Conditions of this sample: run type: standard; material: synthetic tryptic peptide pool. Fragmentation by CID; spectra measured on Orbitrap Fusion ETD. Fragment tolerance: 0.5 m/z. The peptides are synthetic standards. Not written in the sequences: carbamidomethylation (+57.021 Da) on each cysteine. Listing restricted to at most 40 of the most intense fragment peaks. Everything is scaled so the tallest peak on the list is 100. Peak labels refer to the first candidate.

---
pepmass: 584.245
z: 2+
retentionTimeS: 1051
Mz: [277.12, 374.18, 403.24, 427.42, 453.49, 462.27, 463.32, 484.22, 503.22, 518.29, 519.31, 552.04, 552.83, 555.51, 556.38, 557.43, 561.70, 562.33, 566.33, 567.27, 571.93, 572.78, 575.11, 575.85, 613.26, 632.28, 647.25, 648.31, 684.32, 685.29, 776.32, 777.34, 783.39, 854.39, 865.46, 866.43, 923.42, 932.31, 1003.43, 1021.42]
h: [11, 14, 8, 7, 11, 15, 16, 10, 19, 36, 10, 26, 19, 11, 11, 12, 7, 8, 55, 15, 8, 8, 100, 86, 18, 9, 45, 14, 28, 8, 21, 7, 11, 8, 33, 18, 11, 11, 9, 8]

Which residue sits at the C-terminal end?
K, that is, lysine.

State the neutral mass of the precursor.
1166.475 Da. Working: subtract the proton mass 1.00728 from the m/z, then multiply by 2.

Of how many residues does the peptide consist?
The peptide has 10 residues.

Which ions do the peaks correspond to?
y(4) 403.24
y(5) 518.29
y(6) 647.25
y(7) 776.32
y(8) 923.42
y(8)^2 462.27
b(3)-18 374.18
b(4)-18 503.22
b(5)-18 632.28
b(8)-18 932.31
b(9)-18 1003.43
p-18^2 575.11
y(5) iso1 519.31
y(6) iso1 648.31
y(7) iso1 777.34

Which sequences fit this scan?
EDFEEDNAAK (secure, 99%)

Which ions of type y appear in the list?
y4, y5, y6, y7 and y8.

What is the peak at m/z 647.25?
At m/z 647.25: y(6), corresponding to the last 6 residues (EDNAAK), charge 1+.

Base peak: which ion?
What appears at m/z 575.11 is p-18^2, namely the whole peptide after loss of water.